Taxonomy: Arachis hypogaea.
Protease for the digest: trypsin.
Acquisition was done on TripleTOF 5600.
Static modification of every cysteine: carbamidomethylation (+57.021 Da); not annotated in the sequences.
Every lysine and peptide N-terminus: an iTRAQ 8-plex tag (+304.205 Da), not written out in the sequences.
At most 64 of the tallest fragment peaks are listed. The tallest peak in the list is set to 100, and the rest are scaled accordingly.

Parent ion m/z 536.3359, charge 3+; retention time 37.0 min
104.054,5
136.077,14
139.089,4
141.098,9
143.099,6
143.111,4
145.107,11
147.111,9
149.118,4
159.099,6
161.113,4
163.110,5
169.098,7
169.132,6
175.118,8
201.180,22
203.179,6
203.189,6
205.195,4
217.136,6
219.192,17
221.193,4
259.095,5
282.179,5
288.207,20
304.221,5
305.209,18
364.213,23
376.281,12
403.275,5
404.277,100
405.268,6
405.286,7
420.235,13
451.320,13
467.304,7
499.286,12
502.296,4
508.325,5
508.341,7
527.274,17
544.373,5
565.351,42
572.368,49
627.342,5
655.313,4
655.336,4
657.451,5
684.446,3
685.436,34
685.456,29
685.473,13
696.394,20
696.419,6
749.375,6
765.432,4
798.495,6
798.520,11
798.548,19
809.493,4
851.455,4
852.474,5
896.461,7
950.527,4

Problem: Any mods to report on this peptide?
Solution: None.

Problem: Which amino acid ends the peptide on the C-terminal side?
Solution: K, that is, lysine.

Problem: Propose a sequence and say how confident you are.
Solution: VPALLIMGGK (confidence 99%)

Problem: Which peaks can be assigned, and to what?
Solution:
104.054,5 M immonium
136.077,14 n/a
139.089,4 n/a
141.098,9 n/a
143.099,6 n/a
143.111,4 n/a
145.107,11 n/a
147.111,9 n/a
149.118,4 n/a
159.099,6 n/a
161.113,4 n/a
163.110,5 n/a
169.098,7 int. PA
169.132,6 n/a
175.118,8 n/a
201.180,22 n/a
203.179,6 n/a
203.189,6 n/a
205.195,4 n/a
217.136,6 n/a
219.192,17 n/a
221.193,4 n/a
259.095,5 n/a
282.179,5 n/a
288.207,20 n/a
304.221,5 n/a
305.209,18 n/a
364.213,23 n/a
376.281,12 a_1
403.275,5 n/a
404.277,100 b_1
405.268,6 n/a
405.286,7 n/a
420.235,13 n/a
451.320,13 y_1
467.304,7 n/a
499.286,12 n/a
502.296,4 n/a
508.325,5 n/a
508.341,7 y_2
527.274,17 n/a
544.373,5 a_3
565.351,42 y_3
572.368,49 b_3
627.342,5 n/a
655.313,4 n/a
655.336,4 n/a
657.451,5 n/a
684.446,3 n/a
685.436,34 n/a
685.456,29 b_4
685.473,13 n/a
696.394,20 y_4
696.419,6 n/a
749.375,6 n/a
765.432,4 n/a
798.495,6 n/a
798.520,11 n/a
798.548,19 b_5
809.493,4 y_5
851.455,4 n/a
852.474,5 n/a
896.461,7 n/a
950.527,4 n/a

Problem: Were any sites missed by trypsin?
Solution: Missed cleavages: none.